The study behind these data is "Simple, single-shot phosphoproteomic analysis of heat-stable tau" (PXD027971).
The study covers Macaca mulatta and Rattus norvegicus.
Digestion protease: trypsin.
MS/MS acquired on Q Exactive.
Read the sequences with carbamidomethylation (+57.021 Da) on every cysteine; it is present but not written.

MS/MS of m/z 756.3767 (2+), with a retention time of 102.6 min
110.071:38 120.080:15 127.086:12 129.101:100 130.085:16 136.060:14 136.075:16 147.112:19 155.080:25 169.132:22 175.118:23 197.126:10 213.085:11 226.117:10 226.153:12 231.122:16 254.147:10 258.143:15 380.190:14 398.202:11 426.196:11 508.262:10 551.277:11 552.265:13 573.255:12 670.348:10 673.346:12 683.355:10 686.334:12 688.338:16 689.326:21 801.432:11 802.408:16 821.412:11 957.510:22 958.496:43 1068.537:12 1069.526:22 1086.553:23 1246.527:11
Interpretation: GDGPVQGVIHFEQ[+0.9840]K
Est. probability: 90%
Calculated mass: 1510.7416 Da
Share of listed intensity explained: 55%
Bonds covered: 7 of 13
Ions assigned: 110.071 [imm. H] | 120.080 [imm. F] | 129.101 [y1-18] | 130.085 [y1-17] | 147.112 [y1] | 254.147 [int GPV] | 258.143 [y2-18] | 398.202 [a5] | 426.196 [b5] | 552.265 [y4] | 670.348 [y12^2] | 689.326 [y5] | 802.408 [y6] | 958.496 [y8] | 1068.537 [y9-18] | 1069.526 [y9-17] | 1086.553 [y9]